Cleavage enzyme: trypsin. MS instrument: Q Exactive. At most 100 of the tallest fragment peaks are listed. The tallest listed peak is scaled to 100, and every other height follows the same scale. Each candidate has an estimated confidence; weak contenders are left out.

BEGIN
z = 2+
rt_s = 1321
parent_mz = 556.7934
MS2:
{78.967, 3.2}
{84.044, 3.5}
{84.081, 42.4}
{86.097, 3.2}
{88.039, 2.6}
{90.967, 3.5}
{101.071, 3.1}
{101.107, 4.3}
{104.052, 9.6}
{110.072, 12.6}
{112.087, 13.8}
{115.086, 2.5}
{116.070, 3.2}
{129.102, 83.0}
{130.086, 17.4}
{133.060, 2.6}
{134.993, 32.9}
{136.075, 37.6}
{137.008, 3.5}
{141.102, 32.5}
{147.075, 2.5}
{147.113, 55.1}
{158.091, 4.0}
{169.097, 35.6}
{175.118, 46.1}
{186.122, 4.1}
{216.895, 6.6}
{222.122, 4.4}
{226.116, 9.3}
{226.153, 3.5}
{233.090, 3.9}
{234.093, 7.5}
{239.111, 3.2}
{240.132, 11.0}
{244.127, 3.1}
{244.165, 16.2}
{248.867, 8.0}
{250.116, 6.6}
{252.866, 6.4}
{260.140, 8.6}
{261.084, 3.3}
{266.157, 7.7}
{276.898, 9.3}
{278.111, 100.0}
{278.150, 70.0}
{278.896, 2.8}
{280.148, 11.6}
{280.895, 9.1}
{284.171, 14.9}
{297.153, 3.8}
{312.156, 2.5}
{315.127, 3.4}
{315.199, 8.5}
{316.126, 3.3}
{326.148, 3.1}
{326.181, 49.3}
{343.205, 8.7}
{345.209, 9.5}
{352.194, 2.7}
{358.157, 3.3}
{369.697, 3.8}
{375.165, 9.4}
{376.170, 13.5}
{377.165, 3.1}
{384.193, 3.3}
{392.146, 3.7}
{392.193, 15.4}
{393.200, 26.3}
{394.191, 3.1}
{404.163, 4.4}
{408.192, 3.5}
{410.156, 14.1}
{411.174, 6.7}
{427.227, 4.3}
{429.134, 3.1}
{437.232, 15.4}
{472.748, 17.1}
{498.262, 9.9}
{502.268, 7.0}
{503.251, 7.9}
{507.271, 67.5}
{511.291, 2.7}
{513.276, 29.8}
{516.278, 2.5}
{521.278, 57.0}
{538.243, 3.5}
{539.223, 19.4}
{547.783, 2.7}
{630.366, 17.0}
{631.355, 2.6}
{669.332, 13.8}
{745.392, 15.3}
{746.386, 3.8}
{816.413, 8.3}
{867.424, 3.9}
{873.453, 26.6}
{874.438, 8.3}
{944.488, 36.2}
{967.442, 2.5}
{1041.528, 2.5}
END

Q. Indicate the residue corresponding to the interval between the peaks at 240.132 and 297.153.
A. Difference 57.021, in line with glycine (G) (residue mass 57.021).

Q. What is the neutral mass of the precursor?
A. 1111.572 Da, where the mass equals 2 times (m/z − 1.00728).

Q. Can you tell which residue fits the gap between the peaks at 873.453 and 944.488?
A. The spacing comes out at 71.035. That corresponds to alanine (A), residue mass 71.037.

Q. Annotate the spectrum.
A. 175.118 is y1 +R, 502.268 is y4 +NVN, 630.366 is y5 +K, 745.392 is y6 +D, 873.453 is y8 +GA, 437.232 is y8²⁺, 944.488 is y9 +A, 472.748 is y9²⁺, 1041.528 is y10 +P, 521.278 is y10²⁺, 169.097 is b2 +AP, 240.132 is b3 +A, 297.153 is b4 +G, 158.091 is y1-NH3, 222.122 is b3-H2O, 141.102 is a2, 547.783 is prec-H2O²⁺, 226.116 is int. PAG, 315.127 is int. AGAD, 84.081 is Imm-K-NH3, 88.039 is Imm-D, 101.107 is Imm-K, 112.087 is Imm-R-NH3

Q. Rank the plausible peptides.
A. APAGADKNVNR [very strong]

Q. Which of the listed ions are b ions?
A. b2, b3 and b4.

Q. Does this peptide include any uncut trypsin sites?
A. 1: after K7.